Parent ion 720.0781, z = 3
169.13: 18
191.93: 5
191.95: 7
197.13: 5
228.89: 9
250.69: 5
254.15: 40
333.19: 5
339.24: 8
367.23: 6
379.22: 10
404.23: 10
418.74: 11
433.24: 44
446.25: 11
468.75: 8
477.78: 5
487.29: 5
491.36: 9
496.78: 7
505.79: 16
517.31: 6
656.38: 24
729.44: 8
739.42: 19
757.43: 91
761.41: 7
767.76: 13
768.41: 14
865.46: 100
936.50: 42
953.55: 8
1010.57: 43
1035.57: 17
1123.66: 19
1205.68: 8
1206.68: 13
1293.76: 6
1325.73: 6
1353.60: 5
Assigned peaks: 333.19 -> y3 +GTR | 404.23 -> y4 +A | 517.31 -> y5 +L | 768.41 -> y8 +GGH | 865.46 -> y9 +P | 433.24 -> y9^2 | 936.50 -> y10 +A | 468.75 -> y10^2 | 1035.57 -> y11 +V | 1205.68 -> y13 +GL | 446.25 -> b2 +(+229.16)-ES | 656.38 -> b4 +PL | 757.43 -> b5 +T | 953.55 -> b7 +PV | 1010.57 -> b8 +G | 1123.66 -> b9 +L | 1293.76 -> b11 +VA | 739.42 -> b5-H2O | 729.44 -> a5 | 169.13 -> internal PV-CO | 197.13 -> internal PV | 254.15 -> internal PVG | 367.23 -> internal PVGL
Rank 1: (+229.16)-ESPLTPVGLVAPGGHLAGTR
Assignment confidence: almost certain, 99%
Modified residues: a TMT 6/10/11-plex tag on the N-terminus | Error: +0.7 ppm | Bond coverage: 12 of 19 | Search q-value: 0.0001 | Precursor neutral mass: 2157.212 Da

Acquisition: organism=Lacticaseibacillus rhamnosus. Recorded for this sample: strain: BS-Pro-8 (KCTC 15876BP); material: bacterial vesicles (extracellular vesicles and cell-derived vesicles, pooled); method: TMT 6-plex, nano-LC C18, Orbitrap Exploris 480; tmt channels: extracellular vesicles and cell-derived vesicles. Peptides were generated by digestion with trypsin. Fragmentation technique: HCD.